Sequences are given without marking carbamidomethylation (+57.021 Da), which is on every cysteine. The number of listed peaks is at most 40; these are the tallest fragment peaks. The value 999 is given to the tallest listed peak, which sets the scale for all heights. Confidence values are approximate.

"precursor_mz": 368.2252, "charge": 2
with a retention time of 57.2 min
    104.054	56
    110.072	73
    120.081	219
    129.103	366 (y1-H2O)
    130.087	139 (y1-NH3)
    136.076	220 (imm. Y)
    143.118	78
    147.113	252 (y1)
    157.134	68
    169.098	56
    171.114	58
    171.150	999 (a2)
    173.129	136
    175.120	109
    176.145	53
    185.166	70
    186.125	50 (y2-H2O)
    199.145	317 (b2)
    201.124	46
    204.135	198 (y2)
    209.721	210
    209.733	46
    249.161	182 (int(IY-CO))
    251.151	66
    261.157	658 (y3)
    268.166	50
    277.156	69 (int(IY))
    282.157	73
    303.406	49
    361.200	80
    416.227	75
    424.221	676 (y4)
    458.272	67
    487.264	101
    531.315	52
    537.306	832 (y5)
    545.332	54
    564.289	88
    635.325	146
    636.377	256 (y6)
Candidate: VVIYGGK
Match confidence: 0.99
Elemental formula: C35H58N8O9 | Precursor error: +4.3 ppm | Cleavages seen: 6 of 6 | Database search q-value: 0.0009 | Protein's organism: Drosophila melanogaster | Measured neutral mass: 734.436 Da | Stretches of unproven order: none

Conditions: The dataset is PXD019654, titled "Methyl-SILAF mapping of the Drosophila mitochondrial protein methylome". The analysed material came from Drosophila melanogaster. Cleavage enzyme: trypsin. These are HCD spectra.